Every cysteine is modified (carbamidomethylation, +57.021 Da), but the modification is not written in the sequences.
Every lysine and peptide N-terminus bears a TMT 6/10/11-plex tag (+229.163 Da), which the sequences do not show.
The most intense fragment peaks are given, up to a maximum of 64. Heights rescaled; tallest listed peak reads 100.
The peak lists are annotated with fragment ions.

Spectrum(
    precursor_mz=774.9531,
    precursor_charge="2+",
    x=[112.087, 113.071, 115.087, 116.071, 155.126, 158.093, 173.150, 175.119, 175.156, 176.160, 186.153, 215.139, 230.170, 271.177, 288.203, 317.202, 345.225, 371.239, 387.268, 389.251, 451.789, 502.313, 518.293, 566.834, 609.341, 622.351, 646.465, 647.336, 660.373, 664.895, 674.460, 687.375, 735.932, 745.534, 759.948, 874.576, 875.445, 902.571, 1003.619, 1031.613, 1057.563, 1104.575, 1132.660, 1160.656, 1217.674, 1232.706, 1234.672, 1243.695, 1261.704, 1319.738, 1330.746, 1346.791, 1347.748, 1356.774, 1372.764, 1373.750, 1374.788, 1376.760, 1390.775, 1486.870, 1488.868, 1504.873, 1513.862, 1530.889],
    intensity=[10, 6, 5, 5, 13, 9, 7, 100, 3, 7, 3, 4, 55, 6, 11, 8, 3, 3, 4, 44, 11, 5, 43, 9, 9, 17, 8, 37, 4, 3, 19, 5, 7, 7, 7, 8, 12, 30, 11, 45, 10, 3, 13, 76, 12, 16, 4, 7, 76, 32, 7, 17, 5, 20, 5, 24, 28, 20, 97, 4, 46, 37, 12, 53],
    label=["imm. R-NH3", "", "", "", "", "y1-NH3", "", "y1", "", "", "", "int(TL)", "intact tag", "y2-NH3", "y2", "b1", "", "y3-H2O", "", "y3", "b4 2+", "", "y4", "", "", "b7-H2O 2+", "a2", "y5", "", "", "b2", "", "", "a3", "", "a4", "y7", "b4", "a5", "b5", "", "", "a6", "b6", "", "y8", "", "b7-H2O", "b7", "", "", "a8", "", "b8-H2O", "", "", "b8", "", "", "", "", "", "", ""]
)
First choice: SKVEEETLR
Confidence: firm, 99%
Error: -0.5 ppm

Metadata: Organism: Staphylococcus aureus. Recorded for this sample: tmt mix: ticagrelor doses and temperatures (2D thermal proteome profiling). Protease for the digest: trypsin. Run on Q Exactive.